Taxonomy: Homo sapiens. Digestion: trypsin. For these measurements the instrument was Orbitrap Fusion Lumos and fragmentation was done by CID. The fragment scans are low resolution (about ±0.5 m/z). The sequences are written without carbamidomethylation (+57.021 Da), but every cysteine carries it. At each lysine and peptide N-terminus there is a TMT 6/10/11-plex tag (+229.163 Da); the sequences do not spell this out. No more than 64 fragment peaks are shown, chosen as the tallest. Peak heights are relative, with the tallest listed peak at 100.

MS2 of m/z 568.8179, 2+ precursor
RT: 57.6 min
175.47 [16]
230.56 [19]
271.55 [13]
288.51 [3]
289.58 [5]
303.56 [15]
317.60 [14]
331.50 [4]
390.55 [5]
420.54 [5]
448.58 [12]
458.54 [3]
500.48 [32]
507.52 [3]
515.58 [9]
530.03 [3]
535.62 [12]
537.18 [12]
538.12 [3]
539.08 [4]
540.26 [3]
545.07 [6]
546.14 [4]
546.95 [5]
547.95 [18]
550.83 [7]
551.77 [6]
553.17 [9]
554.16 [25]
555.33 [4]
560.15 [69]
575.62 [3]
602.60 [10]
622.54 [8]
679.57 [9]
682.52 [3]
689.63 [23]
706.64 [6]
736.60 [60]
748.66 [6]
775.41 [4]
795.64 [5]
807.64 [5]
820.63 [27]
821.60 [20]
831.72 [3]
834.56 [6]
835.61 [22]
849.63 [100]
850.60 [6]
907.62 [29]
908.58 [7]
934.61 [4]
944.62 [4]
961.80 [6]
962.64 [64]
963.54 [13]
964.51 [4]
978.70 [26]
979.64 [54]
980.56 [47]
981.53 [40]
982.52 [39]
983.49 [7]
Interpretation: SMSSGGILR, confident
Modified residues: only the fixed ones
Calculated mass: 1135.6222 Da
Mass error: -0.9 ppm
Backbone bonds with an ion: 8 of 8
Source protein: Lipopolysaccharide-responsive and beige-like anchor protein (LRBA, P50851)
Observed mass: 1135.621 Da
Order not shown by the fragments: none
Peak identities: y1 at 175.47, y2 at 288.51, a1 at 289.58, b1 at 317.60, a2 at 420.54, b2 at 448.58, y4 at 458.54, a3 at 507.52, y5 at 515.58, b3 at 535.62, parent-H2O 2+ at 560.15, y6 at 602.60, b4 at 622.54, b5 at 679.57, y7 at 689.63, b6 at 736.60, y8 at 820.63, b7-H2O at 831.72, b7 at 849.63, b7 13C at 850.60, b8-H2O at 944.62, b8 at 962.64, b8 13C at 963.54